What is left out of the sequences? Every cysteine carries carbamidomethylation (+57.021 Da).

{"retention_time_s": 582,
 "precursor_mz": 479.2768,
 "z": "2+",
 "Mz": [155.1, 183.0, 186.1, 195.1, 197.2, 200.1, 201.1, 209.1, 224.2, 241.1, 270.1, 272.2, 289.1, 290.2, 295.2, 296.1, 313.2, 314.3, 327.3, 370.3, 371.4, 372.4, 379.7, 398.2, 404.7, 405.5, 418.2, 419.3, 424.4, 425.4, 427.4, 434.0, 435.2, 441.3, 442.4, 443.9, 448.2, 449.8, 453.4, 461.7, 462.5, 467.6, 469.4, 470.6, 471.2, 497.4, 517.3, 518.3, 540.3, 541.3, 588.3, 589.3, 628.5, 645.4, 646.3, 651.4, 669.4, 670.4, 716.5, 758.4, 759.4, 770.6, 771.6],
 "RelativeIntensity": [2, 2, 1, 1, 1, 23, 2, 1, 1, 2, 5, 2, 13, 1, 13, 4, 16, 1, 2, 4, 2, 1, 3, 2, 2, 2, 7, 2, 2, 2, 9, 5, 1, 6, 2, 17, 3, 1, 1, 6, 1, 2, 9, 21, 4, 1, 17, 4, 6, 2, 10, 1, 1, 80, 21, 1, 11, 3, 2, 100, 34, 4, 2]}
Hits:
- AKLGAVQ[+0.9840]NR: very likely
Formula: C40H72N14O13; Calculated monoisotopic mass: 956.5403 Da; Explained intensity: 82%; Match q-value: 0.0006; Order not shown by the fragments: N8-R9
Fragment annotation: b2 (200.1), y2 (289.1), b3-H2O (295.2), b3 (313.2), b4 (370.3), y7++ (379.7), y3 (418.2), y3 iso1 (419.3), b5-NH3 (424.4), b5 (441.3), b5 iso1 (442.4), y8++ (443.9), p-H2O++ (470.6), y4 (517.3), y4 iso1 (518.3), b6 (540.3), b6 iso1 (541.3), y5 (588.3), y5 iso1 (589.3), y6 (645.4), y6 iso1 (646.3), b7 (669.4), b7 iso1 (670.4), y7 (758.4), y7 iso1 (759.4)

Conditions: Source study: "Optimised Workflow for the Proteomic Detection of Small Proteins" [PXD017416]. Derived from Bacillus subtilis subsp. subtilis str. 168. Recorded for this sample: strain: 168 trp+; material: cells (intracellular proteins); extract: Arg-C digest; method: LTQ Orbitrap Elite, CID. The spectra were recorded with CID fragmentation. Fragments were measured at unit resolution, so match them within 0.5 m/z.